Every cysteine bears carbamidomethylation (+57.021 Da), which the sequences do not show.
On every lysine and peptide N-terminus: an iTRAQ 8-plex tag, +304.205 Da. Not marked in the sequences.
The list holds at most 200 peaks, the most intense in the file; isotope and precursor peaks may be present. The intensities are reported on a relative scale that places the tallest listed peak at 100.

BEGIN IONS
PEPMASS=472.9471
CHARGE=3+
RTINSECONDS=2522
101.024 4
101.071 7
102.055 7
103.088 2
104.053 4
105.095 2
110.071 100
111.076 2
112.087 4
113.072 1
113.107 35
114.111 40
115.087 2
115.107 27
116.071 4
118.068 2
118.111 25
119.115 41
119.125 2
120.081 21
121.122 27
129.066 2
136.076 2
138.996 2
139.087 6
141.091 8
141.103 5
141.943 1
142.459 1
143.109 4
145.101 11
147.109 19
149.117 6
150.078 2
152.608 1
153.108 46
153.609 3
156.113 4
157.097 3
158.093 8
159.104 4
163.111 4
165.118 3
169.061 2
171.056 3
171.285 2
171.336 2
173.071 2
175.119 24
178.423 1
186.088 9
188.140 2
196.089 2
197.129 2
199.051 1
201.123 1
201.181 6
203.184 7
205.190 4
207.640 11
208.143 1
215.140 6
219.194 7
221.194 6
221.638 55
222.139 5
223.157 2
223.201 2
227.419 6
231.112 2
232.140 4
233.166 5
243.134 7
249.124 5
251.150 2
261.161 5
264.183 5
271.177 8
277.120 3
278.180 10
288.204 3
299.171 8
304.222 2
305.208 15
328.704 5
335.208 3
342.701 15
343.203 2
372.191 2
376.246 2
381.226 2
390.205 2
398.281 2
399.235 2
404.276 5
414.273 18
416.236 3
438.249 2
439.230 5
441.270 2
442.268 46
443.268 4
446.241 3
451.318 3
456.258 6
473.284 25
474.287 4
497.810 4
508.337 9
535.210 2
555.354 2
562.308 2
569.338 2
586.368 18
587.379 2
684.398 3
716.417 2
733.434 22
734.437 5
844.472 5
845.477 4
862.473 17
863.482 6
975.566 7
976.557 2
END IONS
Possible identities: {"HLEFLGQLR": "near certain"}
Monoisotopic mass: 1415.8192 Da
Residues whose order the peaks leave open: L5-Q7
Peak identities:
Imm-Q: 101.071
Imm-E: 102.055
Imm-H: 110.071
Imm-H M+1: 111.076
Imm-R-NH3: 112.087
reporter: 113.107
reporter: 114.111
reporter: 115.107
reporter: 118.111
reporter: 119.115
reporter: 121.122
y1-NH3: 158.093
y1: 175.119
GQ internal: 186.088
LE-CO internal: 215.140
b1++: 221.638
b1++ M+1: 222.139
FL-CO internal: 233.166
LE internal: 243.134
EF-CO internal: 249.124
FL internal: 261.161
y2-NH3: 271.177
EF internal: 277.120
b2++: 278.180
y2: 288.204
LGQ internal: 299.171
b3++: 342.701
b3++ M+1: 343.203
LEF-H2O internal: 372.191
LEF internal: 390.205
y3-NH3: 399.235
a1: 414.273
b4++: 416.236
b1: 442.268
b1 M+1: 443.268
FLGQ internal: 446.241
y4-NH3: 456.258
b2: 555.354
y5-NH3: 569.338
y5: 586.368
b3: 684.398
y6-NH3: 716.417
y6: 733.434
y6 M+1: 734.437
y7-H2O: 844.472
y7-H2O M+1: 845.477
y7: 862.473
y7 M+1: 863.482
y8: 975.566

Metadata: The sample originates from Capra hircus. Sample conditions: strain: Anhui white goat; material: ovary; itraq mix: prepubertal and pubertal ovaries. Proteolysis: trypsin. What were the spectra measured on? Q Exactive HF.